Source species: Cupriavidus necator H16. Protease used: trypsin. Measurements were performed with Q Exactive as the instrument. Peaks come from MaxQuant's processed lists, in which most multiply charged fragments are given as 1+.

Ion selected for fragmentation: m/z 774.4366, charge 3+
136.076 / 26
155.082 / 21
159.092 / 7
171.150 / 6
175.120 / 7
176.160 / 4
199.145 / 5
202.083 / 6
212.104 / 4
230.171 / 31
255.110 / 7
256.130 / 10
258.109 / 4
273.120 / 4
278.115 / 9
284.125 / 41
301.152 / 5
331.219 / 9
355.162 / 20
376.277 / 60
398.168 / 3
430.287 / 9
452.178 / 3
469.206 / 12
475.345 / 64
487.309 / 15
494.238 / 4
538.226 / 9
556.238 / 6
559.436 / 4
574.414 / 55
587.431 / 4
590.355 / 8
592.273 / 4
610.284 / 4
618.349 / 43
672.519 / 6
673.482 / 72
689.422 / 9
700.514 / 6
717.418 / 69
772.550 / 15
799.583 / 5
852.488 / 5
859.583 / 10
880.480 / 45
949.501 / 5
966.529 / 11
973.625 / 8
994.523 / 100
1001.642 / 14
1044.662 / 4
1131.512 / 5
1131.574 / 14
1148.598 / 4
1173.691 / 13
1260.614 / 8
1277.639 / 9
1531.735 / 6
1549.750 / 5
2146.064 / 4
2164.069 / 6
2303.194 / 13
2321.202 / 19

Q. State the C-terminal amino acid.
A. K = lysine.

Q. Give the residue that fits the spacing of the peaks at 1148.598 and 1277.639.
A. Measured gap 129.041 versus residue mass 129.043: a match to glutamate (E).

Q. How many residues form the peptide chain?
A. 18 residues.

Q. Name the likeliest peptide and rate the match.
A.
  (+229.16)-TVGMVYNPGEANSVVVVK(+229.16): very strong

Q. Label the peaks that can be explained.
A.
ion	m/z
immonium Y	136.076
int. PG	155.082
int. VV-CO	171.150
int. VV	199.145
int. NS	202.083
int. NP	212.104
cleaved tag	230.171
int. ANS-H2O	255.110
int. GEA	258.109
int. ANS	273.120
int. YN	278.115
int. PGE	284.125
int. NSV	301.152
b1	331.219
int. PGEA	355.162
y1	376.277
int. NPGE	398.168
b2	430.287
int. PGEAN	469.206
y2	475.345
b3	487.309
int. PGEANS	556.238
y3	574.414
a4	590.355
b4	618.349
y4	673.482
a5	689.422
b5	717.418
y5	772.550
y14(2+)	852.488
y6	859.583
b6	880.480
a7	966.529
y7	973.625
b7	994.523
y8	1044.662
b9-NH3	1131.574
b9	1148.598
b10-NH3	1260.614
b10	1277.639
b13-H2O	1531.735
b13	1549.750

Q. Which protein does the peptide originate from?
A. ABC transporter substrate-binding protein (H16_A1399, Q0KBT6), residues 164 to 181.

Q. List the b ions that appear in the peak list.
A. b1, b2, b3, b4, b5, b6, b7, b9, b10 and b13.

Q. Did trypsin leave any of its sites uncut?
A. No missed sites.